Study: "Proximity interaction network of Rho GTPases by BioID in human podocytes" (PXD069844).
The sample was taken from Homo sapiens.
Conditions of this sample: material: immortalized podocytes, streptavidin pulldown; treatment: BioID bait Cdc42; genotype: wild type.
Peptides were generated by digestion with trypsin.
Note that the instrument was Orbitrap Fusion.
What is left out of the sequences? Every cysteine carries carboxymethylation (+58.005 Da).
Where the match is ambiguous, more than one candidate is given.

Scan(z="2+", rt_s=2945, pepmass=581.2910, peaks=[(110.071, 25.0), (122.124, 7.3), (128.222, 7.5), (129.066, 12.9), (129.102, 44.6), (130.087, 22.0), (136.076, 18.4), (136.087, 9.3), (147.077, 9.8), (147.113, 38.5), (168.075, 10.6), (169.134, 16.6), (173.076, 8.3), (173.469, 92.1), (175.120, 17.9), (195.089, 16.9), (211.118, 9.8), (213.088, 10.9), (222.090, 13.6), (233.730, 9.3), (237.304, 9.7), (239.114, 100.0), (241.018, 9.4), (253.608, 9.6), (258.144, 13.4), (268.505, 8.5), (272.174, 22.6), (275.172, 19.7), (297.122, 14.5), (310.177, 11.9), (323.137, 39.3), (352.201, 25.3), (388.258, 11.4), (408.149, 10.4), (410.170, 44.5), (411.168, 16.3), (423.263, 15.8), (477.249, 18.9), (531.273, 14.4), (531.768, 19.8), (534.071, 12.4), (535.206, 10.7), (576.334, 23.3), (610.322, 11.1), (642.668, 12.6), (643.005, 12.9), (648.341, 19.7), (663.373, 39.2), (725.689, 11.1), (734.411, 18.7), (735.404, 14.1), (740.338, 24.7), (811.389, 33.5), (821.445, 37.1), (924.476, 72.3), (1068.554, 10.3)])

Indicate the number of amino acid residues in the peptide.
It has 11 residues.

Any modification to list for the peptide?
Yes, as follows: cyclisation to pyroglutamate on the N-terminus.

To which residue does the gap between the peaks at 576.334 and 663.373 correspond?
The gap comes to 87.039. The residue that fits is serine (S), residue mass 87.032.

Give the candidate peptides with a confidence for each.
(-17.03)-QTQSASSTLQK, 99%

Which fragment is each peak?
129.102 -> y1-H2O, 130.087 -> y1-NH3, 147.113 -> y1, 213.088 -> b2, 258.144 -> y2-NH3, 275.172 -> y2, 323.137 -> b3-H2O, 388.258 -> y3, 410.170 -> b4-H2O, 576.334 -> y5, 663.373 -> y6, 734.411 -> y7, 821.445 -> y8

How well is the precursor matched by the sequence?
m/z calculated: 581.2909. Resulting error: +0.1 ppm.